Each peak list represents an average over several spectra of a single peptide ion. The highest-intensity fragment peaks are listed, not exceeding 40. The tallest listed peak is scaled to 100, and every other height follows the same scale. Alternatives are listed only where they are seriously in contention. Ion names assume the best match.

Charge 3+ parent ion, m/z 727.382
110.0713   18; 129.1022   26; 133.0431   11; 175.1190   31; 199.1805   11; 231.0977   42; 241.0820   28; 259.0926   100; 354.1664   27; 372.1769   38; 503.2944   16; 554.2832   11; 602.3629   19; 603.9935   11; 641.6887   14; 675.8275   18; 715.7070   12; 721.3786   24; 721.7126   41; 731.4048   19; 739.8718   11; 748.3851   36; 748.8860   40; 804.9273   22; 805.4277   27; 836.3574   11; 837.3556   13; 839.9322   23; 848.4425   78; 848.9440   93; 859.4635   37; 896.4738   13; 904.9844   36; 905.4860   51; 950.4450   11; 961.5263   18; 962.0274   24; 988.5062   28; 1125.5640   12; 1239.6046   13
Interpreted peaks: 175.1190 y1, 503.2944 y4, 602.3629 y5, 731.4048 y6, 859.4635 y7, 988.5062 y8, 1125.5640 y9, 1239.6046 y10, 748.3851 y12^2+, 804.9273 y13^2+, 848.4425 y14^2+, 904.9844 y15^2+, 961.5263 y16^2+, 259.0926 b2, 372.1769 b3, 675.8275 y11-17^2+, 739.8718 y12-17^2+, 839.9322 y14-17^2+, 241.0820 b2-18, 354.1664 b3-18, 554.2832 b5-18, 231.0977 a2, 721.3786 prec-18^3+, 721.7126 prec-17^3+, 110.0713 Imm-H, 748.8860 y12^2+ isotope, 805.4277 y13^2+ isotope, 848.9440 y14^2+ isotope, 905.4860 y15^2+ isotope, 962.0274 y16^2+ isotope
Proposed peptide: EELLSLKQNHEQEVNTLR (confidence 99%)
Modifications: none | Chemical formula: C92H154N28O33 | Order not shown by the fragments: K7-Q8, N15-L17

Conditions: Source species: Homo sapiens. Fragmentation by HCD.